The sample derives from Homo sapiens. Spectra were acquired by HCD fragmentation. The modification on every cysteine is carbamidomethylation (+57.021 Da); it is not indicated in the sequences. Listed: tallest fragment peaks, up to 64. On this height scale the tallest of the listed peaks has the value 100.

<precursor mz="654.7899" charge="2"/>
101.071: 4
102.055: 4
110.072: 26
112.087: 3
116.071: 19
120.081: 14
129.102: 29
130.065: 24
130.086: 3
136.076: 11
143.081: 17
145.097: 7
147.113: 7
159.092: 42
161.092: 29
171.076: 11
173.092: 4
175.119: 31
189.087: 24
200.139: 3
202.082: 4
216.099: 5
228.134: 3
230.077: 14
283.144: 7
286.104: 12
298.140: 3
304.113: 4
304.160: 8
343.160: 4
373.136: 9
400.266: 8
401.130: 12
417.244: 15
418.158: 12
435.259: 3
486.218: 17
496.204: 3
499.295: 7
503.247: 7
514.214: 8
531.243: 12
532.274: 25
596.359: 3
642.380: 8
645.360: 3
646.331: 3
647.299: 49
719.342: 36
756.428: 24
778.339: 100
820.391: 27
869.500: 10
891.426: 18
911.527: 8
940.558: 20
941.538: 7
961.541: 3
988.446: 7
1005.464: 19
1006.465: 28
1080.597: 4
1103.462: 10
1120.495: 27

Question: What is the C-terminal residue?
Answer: That is arginine (R).

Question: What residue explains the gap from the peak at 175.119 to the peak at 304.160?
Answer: The separation is 129.041, consistent with glutamate (E) at residue mass 129.043.

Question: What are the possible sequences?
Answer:
1. STDNLMDDIER, probability 99%

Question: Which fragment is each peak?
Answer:
102.055 Imm-E
112.087 Imm-R-NH3
161.092 a2
171.076 b2-H2O
175.119 y1
189.087 b2
200.139 int NL-CO
202.082 int DN-CO
228.134 int NL
230.077 int DN
286.104 b3-H2O
304.113 b3
304.160 y2
343.160 int DNL
401.130 b4-NH3
417.244 y3
418.158 b4
503.247 a5
514.214 b5-NH3
531.243 b5
532.274 y4
647.299 y5
778.339 y6
891.426 y7
988.446 y8-NH3
1005.464 y8
1103.462 y9-NH3
1120.495 y9

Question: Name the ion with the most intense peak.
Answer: m/z 778.339 represents y6, namely the last 6 residues (MDDIER), charge 1+.

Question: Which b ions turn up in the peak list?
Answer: b2, b3, b4 and b5.

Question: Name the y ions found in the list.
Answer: y1, y2, y3, y4, y5, y6, y7, y8 and y9.

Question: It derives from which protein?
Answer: T-complex protein 1 subunit theta (CCT8, P50990), residues 380 to 390.